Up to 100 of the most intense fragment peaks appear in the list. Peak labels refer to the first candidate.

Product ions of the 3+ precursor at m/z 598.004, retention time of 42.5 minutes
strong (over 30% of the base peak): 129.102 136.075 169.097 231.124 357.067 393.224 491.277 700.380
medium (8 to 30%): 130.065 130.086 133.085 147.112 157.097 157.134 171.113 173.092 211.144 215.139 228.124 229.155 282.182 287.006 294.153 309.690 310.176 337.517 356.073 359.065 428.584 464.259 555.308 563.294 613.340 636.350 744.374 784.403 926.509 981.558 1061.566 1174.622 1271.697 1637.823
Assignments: 129.102 [y1-H2O], 130.086 [y1-NH3], 136.075 [immonium Y], 147.112 [y1], 309.690 [b6²⁺], 310.176 [y2], 555.308 [y14³⁺], 636.350 [y10²⁺], 926.509 [y7-CH4SO], 1061.566 [y8], 1174.622 [y9], 1271.697 [y10]
Likeliest peptide: KHGVVPLATYM[Oxidation]RIYK
Probability correct: 0.90
Runners-up: none
Molecular formula: C83H134N22O20S
Calculated mass: 1790.9865 Da
Matched intensity: 34%
Bonds covered: 6 of 14
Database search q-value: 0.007
Source protein: Large ribosomal subunit protein eL21 (RPL21, P46778)
Protein positions: 21-35
Species: Homo sapiens
Residues the ladder does not order: H2-V5, A8-I13

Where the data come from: The sample derives from Homo sapiens. HLA class II DQB1*06:03:DQA1*01:03 proteins were purified from two EBV-transformed B cell lines and their bound peptides were identified by LC-MS/MS. The question is which HLA class I derived peptides are presented, in a line strongly reactive to a patient serum versus a weakly reactive one. No protease digestion was performed before the peptides were measured. Acquisition: HCD on Q Exactive.